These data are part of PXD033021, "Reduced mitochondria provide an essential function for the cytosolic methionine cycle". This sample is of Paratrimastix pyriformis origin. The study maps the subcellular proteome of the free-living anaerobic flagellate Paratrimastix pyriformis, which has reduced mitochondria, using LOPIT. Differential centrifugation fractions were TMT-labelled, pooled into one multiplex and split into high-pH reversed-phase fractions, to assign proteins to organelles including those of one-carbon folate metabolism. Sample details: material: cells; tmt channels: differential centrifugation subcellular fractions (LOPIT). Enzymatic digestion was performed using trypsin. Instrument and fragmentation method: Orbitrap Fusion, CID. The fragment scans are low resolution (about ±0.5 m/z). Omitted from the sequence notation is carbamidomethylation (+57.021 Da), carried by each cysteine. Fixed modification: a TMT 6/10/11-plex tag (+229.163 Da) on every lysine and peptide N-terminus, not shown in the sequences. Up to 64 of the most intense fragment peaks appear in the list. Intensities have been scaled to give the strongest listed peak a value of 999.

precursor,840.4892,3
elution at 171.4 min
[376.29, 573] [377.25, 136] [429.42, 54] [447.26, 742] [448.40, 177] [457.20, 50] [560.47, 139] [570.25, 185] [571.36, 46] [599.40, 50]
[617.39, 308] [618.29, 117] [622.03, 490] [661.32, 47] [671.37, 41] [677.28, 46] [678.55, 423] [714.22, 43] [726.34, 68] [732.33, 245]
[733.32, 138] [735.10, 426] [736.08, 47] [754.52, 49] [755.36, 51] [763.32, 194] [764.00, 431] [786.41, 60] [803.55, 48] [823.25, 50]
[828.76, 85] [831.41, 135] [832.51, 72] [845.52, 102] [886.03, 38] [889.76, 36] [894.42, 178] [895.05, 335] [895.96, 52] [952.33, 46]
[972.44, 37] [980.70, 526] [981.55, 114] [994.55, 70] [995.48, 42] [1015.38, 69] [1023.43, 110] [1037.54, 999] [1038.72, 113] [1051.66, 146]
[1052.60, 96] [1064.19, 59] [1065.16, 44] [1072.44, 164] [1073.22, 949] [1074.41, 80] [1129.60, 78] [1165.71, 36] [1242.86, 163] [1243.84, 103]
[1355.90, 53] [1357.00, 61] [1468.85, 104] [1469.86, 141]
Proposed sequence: NLITDQTNILLGYVDGLAK, probability 99%
Mods: only the fixed ones
Chemical formula: C108[13C]8H193N25[15N]2O34
Share of listed intensity explained: 70%
From protein: DNA double-strand break repair Rad50 ATPase (PAPYR_5885, A0ABQ8UKV2)
Residues: 6147-6165
Measured neutral mass: 2518.446 Da
Matched peaks:
1037.54 b17^2
447.26 y2
376.29 y1
980.70 b16^2
622.03 b9^2
735.10 b11^2
678.55 b10^2
617.39 y4
732.33 y5
763.32 b12^2
570.25 b3
894.42 b14^2
448.40 y2 iso1
1072.44 b18^2
1242.86 b9
1051.66 y8
560.47 y3
733.32 y5 iso1
377.25 y1 iso1
831.41 y6
618.29 y4 iso1
1468.85 b11
1243.84 b9 iso1
1052.60 y8 iso1
1129.60 b8
832.51 y6 iso1
994.55 y7
1015.38 b7
786.41 b5
1355.90 b10
599.40 y4-H2O
457.20 b2
754.52 b12-H2O^2
803.55 y13^2
571.36 b3 iso1
995.48 y7 iso1
671.37 b4